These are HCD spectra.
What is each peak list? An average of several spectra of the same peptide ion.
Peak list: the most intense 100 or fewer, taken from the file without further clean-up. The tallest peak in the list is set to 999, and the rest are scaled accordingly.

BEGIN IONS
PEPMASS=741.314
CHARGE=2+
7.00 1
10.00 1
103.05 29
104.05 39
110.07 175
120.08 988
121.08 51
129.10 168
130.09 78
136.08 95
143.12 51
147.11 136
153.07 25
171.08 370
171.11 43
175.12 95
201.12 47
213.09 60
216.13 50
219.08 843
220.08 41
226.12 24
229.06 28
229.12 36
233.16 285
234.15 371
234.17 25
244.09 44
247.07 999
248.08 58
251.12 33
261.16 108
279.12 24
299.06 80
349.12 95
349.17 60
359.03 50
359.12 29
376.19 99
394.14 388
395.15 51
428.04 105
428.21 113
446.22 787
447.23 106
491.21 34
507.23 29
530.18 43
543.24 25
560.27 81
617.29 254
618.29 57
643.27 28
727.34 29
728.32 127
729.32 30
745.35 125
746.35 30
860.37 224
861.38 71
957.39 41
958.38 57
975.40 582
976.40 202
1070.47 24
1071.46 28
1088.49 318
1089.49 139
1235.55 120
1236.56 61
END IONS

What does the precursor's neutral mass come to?
Multiplying (m/z − 1.00728) by 2 gives a neutral mass of 1480.613 Da.

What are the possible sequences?
DMFLDDQGNPDSK (99%)

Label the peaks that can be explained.
imm. M: 104.05
imm. F: 120.08
imm. F iso1: 121.08
y1-H2O: 129.10
y1-NH3: 130.09
y1: 147.11
int(LD-CO): 201.12
int(PD): 213.09
y2-H2O: 216.13
a2: 219.08
a2 iso1: 220.08
b2-H2O: 229.06
int(LD): 229.12
int(FL-CO): 233.16
y2: 234.15
int(FL-CO) iso1: 234.17
int(DQ): 244.09
b2: 247.07
b2 iso1: 248.08
int(MF-CO): 251.12
int(FL): 261.16
int(MF): 279.12
y3: 349.17
int(DDQ): 359.12
int(FLD): 376.19
b3: 394.14
b3 iso1: 395.15
y4-H2O: 428.21
y4: 446.22
y4 iso1: 447.23
int(FLDD): 491.21
b4: 507.23
y5-NH3: 543.24
y5: 560.27
y6: 617.29
y6 iso1: 618.29
y7-H2O: 727.34
y7-NH3: 728.32
y7-NH3 iso1: 729.32
y7: 745.35
y7 iso1: 746.35
y8: 860.37
y8 iso1: 861.38
y9-H2O: 957.39
y9-NH3: 958.38
y9: 975.40
y9 iso1: 976.40
y10-H2O: 1070.47
y10-NH3: 1071.46
y10: 1088.49
y10 iso1: 1089.49
y11: 1235.55
y11 iso1: 1236.56

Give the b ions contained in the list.
b2, b3 and b4.

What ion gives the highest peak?
At m/z 247.07: b2, corresponding to the first 2 residues (DM), charge 1+.

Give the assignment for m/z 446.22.
The peak at m/z 446.22 comes from y4, that is, the last 4 residues (PDSK), charge 1+.

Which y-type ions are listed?
y1, y2, y3, y4, y5, y6, y7, y8, y9, y10 and y11.